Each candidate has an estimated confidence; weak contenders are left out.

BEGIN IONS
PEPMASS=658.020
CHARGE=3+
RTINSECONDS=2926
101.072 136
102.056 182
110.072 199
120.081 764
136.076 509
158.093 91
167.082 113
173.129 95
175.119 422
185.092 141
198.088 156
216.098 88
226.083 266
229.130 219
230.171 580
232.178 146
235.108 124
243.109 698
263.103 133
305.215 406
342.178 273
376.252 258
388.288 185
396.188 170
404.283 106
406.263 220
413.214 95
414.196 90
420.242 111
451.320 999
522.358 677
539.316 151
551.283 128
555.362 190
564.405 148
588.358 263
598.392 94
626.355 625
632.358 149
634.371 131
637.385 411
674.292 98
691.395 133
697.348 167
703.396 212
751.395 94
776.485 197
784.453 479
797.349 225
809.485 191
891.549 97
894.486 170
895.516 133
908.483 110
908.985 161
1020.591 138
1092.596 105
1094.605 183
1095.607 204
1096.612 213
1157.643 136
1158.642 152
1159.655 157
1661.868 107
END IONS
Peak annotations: Q immonium = 101.072, E immonium = 102.056, cleaved tag = 305.215, y1 = 451.320, b2 = 551.283, y7++ = 588.358, y4-H2O = 776.485, b4 = 797.349, y5 = 891.549
Candidate: [TMTpro]-MDMDQRPELTK[TMTpro]
Est. probability: 85%
Other candidates: none
Calculated mass: 1971.0415 Da
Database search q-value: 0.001

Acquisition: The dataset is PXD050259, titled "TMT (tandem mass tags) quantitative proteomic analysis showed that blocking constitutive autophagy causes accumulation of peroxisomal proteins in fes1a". Taxon: Arabidopsis thaliana. Sample details: material: seedlings; medium: MS solid medium. Protease used: trypsin. Run on Q Exactive HF, fragmented with HCD.